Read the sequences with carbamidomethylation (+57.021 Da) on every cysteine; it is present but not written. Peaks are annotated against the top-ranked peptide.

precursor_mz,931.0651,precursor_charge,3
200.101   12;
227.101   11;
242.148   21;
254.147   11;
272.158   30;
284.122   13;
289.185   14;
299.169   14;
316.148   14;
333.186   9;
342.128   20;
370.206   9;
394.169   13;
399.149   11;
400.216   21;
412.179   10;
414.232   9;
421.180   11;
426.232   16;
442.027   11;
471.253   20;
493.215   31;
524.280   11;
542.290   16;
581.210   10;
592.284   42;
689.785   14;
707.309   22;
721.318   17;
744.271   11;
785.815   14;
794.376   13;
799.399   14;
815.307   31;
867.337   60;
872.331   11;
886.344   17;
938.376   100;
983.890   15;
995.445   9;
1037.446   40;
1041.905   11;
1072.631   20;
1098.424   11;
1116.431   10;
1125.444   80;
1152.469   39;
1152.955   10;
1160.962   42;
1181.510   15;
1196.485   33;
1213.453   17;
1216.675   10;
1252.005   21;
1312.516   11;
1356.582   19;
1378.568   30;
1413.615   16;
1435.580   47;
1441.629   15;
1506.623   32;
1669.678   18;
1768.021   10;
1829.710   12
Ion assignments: y3 +TGR = 333.186 | y4 +C = 493.215 | y5 +V = 592.284 | y6 +D = 707.309 | y7 +C = 867.337 | y8 +A = 938.376 | y9 +V = 1037.446 | y10 +D = 1152.469 | y12 +PE = 1378.568 | y12^2 = 689.785 | y13 +G = 1435.580 | y14 +A = 1506.623 | y15 +Y = 1669.678 | y16 +C = 1829.710 | y17^2 +H = 983.890 | y20^2 +PAD = 1125.444 | y21^2 +A = 1160.962 | y22^2 +A = 1196.485 | b3 +TGL = 272.158 | b4 +Q = 400.216 | b5 +A = 471.253 | b6 +A = 542.290 | b13 = 1356.582 | b14 +G = 1413.615 | y23-17^2 = 1252.005 | b3-18 = 254.147 | b6-18 = 524.280 | QA internal = 200.101 | PE internal = 227.101 | LQ internal = 242.148 | PAD internal = 284.122 | GLQ internal = 299.169 | PED internal = 342.128 | GLQA internal = 370.206 | GPED internal = 399.149 | PADH internal = 421.180 | PADHC internal = 581.210 | PADHCY internal = 744.271
Rank 1: TGLQAAPADHCYAGPEDVACDVCTGR - 0.99
Chemical formula: C113H175N35O42S3
Calculated monoisotopic mass: 2790.1796 Da
Mass error: -2.2 ppm
Explained intensity: 73%
Bonds covered: 18 of 25
Residues whose order the peaks leave open: T1-L3, P7-D9, P15-E16, T24-R26

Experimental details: Species sampled: Sparus aurata. Digested with trypsin. Instrument = Q Exactive.